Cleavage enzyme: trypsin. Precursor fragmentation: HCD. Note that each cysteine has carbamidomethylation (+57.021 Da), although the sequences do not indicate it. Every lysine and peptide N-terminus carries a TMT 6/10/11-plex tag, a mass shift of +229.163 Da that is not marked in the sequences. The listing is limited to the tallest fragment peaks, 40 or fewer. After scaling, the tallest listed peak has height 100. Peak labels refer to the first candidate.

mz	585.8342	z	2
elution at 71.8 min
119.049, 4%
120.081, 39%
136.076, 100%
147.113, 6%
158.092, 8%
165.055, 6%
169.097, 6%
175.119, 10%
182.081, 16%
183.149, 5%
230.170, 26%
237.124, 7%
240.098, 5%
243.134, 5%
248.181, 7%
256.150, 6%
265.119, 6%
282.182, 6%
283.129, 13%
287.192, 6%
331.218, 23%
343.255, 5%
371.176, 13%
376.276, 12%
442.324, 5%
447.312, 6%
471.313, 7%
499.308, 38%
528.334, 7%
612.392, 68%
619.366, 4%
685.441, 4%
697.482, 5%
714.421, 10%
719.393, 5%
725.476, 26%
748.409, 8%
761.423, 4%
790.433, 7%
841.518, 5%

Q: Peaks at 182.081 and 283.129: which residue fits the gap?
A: They sit 101.048 apart, and that matches threonine (T) (residue mass 101.048).

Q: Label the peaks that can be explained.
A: 136.076 (immonium Y); 169.097 (int PA); 182.081 (y1); 230.170 (intact tag); 265.119 (y2-H2O); 282.182 (int PAI); 283.129 (y2); 331.218 (b1); 471.313 (a3); 499.308 (b3); 612.392 (b4); 697.482 (a5); 725.476 (b5)

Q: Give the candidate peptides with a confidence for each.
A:
#1 TPAILYTY - 99%

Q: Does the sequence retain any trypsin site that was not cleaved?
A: No site was missed.

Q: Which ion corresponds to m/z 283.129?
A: Ion: y2. m/z: 283.129. Corresponds to the last 2 residues (TY), charge 1+.

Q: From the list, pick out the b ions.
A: b1, b3, b4 and b5.